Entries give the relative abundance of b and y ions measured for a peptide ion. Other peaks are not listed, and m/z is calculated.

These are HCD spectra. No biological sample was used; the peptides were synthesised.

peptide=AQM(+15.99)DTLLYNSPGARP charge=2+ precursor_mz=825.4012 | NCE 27
116.071, 1 <y1+>
200.103, 22 <b2+>
272.172, 7 <y2+>
343.209, 2 <y3+>
347.138, 9 <b3+>
400.230, 4 <y4+>
462.165, 10 <b4+>
497.283, 46 <y5+>
544.298, 1 <y10++>
563.213, 12 <b5+>
584.315, 30 <y6+>
676.297, 16 <b6+>
698.358, 50 <y7+>
725.853, 4 <y13++>
767.870, 3 <b14++>
789.381, 13 <b7+>
789.883, 2 <y14++>
861.421, 100 <y8+>
952.444, 6 <b8+>
974.505, 87 <y9+>
1066.487, 2 <b9+>
1087.589, 38 <y10+>
1153.519, 4 <b10+>
1188.637, 19 <y11+>
1303.664, 28 <y12+>
1450.699, 18 <y13+>

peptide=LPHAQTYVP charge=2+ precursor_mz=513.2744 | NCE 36
116.071, 100 <y1+>
215.139, 8 <y2+>
348.203, 9 <b3+>
419.240, 7 <b4+>
547.299, 10 <b5+>
648.346, 16 <b6+>
811.410, 16 <b7+>

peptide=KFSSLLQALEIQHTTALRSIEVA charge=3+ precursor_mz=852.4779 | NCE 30
189.123, 13 <y2+>
276.171, 27 <b2+>
363.203, 10 <b3+>
559.316, 16 <b10++>
563.319, 15 <b5+>
599.333, 37 <y11++>
663.362, 26 <y12++>
719.904, 18 <y13++>
748.417, 26 <b13++>
784.426, 29 <y14++>
798.941, 54 <b14++>
804.461, 16 <b7+>
840.968, 11 <y15++>
858.504, 18 <y8+>
875.499, 15 <b8+>
876.486, 24 <y16++>
940.515, 30 <y17++>
959.552, 41 <y9+>
988.583, 17 <b9+>
997.057, 34 <y18++>
1053.599, 13 <y19++>
1060.600, 55 <y10+>
1097.115, 16 <y20++>
1117.625, 32 <b10+>
1140.632, 100 <y21++>
1197.659, 47 <y11+>
1214.166, 22 <y22++>
1325.717, 24 <y12+>

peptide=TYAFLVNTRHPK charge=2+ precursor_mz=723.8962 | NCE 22
147.113, 7 <y1+>
244.166, 100 <y2+>
265.118, 11 <b2+>
336.155, 21 <b3+>
381.224, 15 <y3+>
482.788, 8 <y8++>
483.224, 9 <b4+>
537.326, 8 <y4+>
556.322, 19 <y9++>
591.841, 35 <y10++>
596.308, 9 <b5+>
602.317, 15 <b10++>
638.373, 6 <y5+>
673.372, 7 <y11++>
695.376, 16 <b6+>
752.416, 34 <y6+>
851.485, 37 <y7+>
964.569, 18 <y8+>
1066.568, 16 <b9+>
1111.637, 12 <y9+>
1182.674, 15 <y10+>
1203.627, 84 <b10+>

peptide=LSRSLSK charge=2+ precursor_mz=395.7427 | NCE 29
147.113, 100 <y1+>
201.123, 14 <b2+>
234.145, 34 <y2+>
322.690, 2 <b6++>
339.201, 17 <y6++>
357.224, 10 <b3+>
444.257, 25 <b4+>
557.341, 55 <b5+>
590.362, 11 <y5+>
644.373, 67 <b6+>
677.394, 60 <y6+>

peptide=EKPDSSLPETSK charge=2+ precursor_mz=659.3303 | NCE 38
147.113, 17 <y1+>
234.145, 14 <y2+>
258.145, 6 <b2+>
335.193, 25 <y3+>
464.235, 6 <y4+>
482.235, 8 <y9++>
530.761, 19 <y10++>
561.288, 100 <y5+>
594.809, 2 <y11++>
674.372, 10 <y6+>
757.373, 2 <b7+>
761.404, 8 <y7+>
848.436, 24 <y8+>
963.463, 20 <y9+>
1060.516, 42 <y10+>